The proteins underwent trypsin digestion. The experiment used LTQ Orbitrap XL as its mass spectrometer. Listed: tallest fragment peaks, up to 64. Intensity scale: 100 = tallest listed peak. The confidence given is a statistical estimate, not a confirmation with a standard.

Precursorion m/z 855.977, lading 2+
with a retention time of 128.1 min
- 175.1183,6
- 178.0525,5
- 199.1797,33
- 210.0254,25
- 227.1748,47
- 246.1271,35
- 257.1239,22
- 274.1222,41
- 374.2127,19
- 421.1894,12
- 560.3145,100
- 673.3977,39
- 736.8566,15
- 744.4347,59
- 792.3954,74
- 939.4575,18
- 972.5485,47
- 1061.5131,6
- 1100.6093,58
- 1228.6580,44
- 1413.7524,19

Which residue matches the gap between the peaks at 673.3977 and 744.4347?
A residue mass of 71.0371, that of alanine (A), matches the observed gap of 71.0370.

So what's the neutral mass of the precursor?
1709.939 Da; that is (m/z − 1.00728) times 2.

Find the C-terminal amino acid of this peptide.
Arginine, i.e. R.

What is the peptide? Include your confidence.
LLAGQQQDLAISVQAR
Match confidence: 99%

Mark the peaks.
mz,ion
560.3145,y5
744.4347,y7
1100.6093,y10
972.5485,y9
227.1748,b2
1228.6580,y11
673.3977,y6
199.1797,a2
257.1239,internal-QQ
374.2127,y3
1413.7524,y13
175.1183,y1

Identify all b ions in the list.
b2.

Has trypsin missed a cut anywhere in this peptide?
There are none.